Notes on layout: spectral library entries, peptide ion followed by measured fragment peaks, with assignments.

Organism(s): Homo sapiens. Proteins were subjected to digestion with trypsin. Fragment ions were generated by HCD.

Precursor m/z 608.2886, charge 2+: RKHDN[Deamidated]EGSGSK
84.081 | 45 imm. K-NH3
112.087 | 13 imm. R-NH3
129.103 | 61 y_1-H2O
130.087 | 26 y_1-NH3
147.113 | 38 y_1
184.735 | 21
184.755 | 100
215.900 | 6
216.134 | 11 y_2-H2O
234.144 | 42 y_2
285.203 | 32 b_2
291.166 | 30 y_3
302.967 | 20
303.008 | 16
356.495 | 7
422.263 | 16 b_3
435.223 | 49 y_5
450.241 | 7
454.205 | 7 b_8-H2O++
491.725 | 9 b_9++
526.233 | 10 b_10-H2O++
535.239 | 14 b_10++
537.290 | 76 b_4
544.241 | 16
564.265 | 49 y_6
590.277 | 14
590.770 | 8
599.286 | 97 parent-H2O++
626.803 | 26
647.141 | 8
652.317 | 66 b_5
679.289 | 52 y_7
781.362 | 38 b_6
794.311 | 16 y_8
838.384 | 10 b_7
931.378 | 11 y_9
941.320 | 8
982.434 | 28 b_9
1051.461 | 12 b_10-H2O
1052.439 | 9 b_10-NH3
1064.916 | 8
1069.460 | 12 b_10
1087.470 | 8
Estimated probability: 0.99

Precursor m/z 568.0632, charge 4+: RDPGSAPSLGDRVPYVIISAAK
157.097 | 11 PS-CO internal
159.092 | 5
167.081 | 13 PS-H2O internal
175.119 | 5
184.974 | 19
185.092 | 17 PS internal
199.181 | 24 II-CO internal
200.139 | 5 y_2-H2O
201.123 | 9 y_2-NH3
218.150 | 24 y_2
227.175 | 10 II internal
242.150 | 6
255.109 | 6 b_2-NH3
272.135 | 33 b_2
289.185 | 13 y_3
355.235 | 8
376.219 | 35 y_4
426.211 | 11 b_4
485.247 | 9 a_5
489.303 | 29 y_5
495.231 | 46 b_5-H2O
513.242 | 49 b_5
538.274 | 7
542.798 | 6
556.284 | 63 a_6
562.657 | 6 y_16+++
562.995 | 7 y_16+++ iso1
566.269 | 8 b_6-H2O
584.279 | 100 b_6
602.389 | 26 y_6
605.302 | 7 b_12++
608.876 | 6 y_11++
610.347 | 17
654.839 | 7 b_13++
675.867 | 10
694.899 | 35 y_13++
701.455 | 11 y_7
723.412 | 6
750.349 | 18 b_8-H2O
751.460 | 16
751.938 | 15
767.888 | 7
768.368 | 21 b_8
770.897 | 7
784.895 | 16 b_15++
787.415 | 6
794.958 | 33 y_15++
799.946 | 10
803.422 | 5
820.431 | 8
834.441 | 12
835.457 | 6
837.456 | 12
843.485 | 15 y_16++
843.984 | 20 y_16++ iso1
900.498 | 9
936.528 | 11
961.571 | 7 y_9
987.534 | 7
1013.576 | 7
1084.581 | 8
1100.611 | 7
1197.665 | 7
1219.678 | 13
Estimated probability: 0.99